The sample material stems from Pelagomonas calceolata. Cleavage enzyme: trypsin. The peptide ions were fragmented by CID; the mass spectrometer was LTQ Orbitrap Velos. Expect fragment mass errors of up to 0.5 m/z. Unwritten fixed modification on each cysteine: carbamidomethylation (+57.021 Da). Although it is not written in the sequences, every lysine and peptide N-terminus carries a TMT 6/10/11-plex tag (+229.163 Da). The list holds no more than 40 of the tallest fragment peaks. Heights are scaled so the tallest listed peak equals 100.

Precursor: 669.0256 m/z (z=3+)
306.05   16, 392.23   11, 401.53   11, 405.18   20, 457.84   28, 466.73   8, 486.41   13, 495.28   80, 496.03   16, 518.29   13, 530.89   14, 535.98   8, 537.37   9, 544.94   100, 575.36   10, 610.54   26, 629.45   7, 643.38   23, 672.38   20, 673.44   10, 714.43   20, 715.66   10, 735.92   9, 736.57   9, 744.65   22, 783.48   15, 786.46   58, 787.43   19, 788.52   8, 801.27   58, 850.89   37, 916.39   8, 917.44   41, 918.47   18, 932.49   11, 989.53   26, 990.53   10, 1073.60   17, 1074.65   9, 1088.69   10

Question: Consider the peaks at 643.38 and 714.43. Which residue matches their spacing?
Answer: Gap: 71.05 | Match: alanine (A) | Residue mass: 71.04

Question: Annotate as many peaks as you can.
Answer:
- y2, 306.05
- y3, 405.18
- b8++, 466.73
- b9-H2O++, 486.41
- b9++, 495.28
- y4, 518.29
- b10-H2O++, 535.98
- y10++, 537.37
- b10++, 544.94
- y5, 575.36
- b11++, 610.54
- b5, 643.38
- y6, 672.38
- y6 13C, 673.44
- b6, 714.43
- b14++, 744.65
- b7-H2O, 783.48
- y7, 786.46
- y7 13C, 787.43
- b15++, 801.27
- b16++, 850.89
- y8, 917.44
- y8 13C, 918.47
- b8, 932.49
- b9, 989.53
- b9 13C, 990.53
- y10, 1073.60
- y10 13C, 1074.65
- b10, 1088.69

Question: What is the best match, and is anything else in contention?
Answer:
1. SGVGIASMGVMNPGLVMR | secure, 99%

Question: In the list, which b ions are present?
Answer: b5, b6, b8, b9, b10, b11, b14, b15 and b16.

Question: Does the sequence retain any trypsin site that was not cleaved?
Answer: None were missed.

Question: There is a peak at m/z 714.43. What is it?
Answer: The ion b6 gives the peak at m/z 714.43; it corresponds to the first 6 residues (SGVGIA), charge 1+.

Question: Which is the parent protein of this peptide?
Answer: V-type proton ATPase proteolipid subunit (PECAL_5P25500, A0A8J2X6I2), residues 36 to 53.